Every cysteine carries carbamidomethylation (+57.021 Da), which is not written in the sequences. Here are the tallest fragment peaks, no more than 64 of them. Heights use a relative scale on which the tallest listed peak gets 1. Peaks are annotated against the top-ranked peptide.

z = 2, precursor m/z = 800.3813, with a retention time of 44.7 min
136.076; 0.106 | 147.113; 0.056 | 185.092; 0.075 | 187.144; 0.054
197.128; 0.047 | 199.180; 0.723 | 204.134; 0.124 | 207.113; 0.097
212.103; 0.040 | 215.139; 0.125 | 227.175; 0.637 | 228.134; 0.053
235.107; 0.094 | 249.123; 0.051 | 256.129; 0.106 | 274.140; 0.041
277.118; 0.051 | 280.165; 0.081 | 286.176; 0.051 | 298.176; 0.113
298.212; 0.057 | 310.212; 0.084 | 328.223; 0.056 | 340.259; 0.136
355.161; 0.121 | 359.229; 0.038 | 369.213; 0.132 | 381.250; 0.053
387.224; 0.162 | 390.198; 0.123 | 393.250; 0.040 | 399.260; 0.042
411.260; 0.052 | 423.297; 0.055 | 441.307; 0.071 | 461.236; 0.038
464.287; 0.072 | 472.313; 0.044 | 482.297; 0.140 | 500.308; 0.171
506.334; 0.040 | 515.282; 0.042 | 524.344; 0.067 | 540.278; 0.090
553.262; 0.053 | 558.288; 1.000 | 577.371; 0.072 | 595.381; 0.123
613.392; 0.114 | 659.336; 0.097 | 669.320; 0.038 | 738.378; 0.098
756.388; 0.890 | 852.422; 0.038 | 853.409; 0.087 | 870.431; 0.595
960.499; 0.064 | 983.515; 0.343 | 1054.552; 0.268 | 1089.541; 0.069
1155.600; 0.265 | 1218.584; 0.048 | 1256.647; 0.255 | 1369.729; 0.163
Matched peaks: 136.076 [imm. Y], 207.113 [a2], 235.107 [b2], 1089.541 [y9], 960.499 [y8], 147.113 [y1], 1218.584 [y10]
Possible sequences:
  YAFEESDQEQLLK | 90%
Mods: none | Elemental formula: C71H106N16O26 | Theoretical neutral mass: 1598.7464 Da | Mass error: +1.0 ppm | Share of listed intensity explained: 6% | Backbone bonds with an ion: 5 of 12 | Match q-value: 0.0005 | Observed mass: 1598.748 Da

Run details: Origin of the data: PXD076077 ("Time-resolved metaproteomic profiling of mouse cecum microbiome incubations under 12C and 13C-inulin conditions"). For digestion, trypsin was used. Acquisition details: instrument Orbitrap Fusion, fragmentation HCD.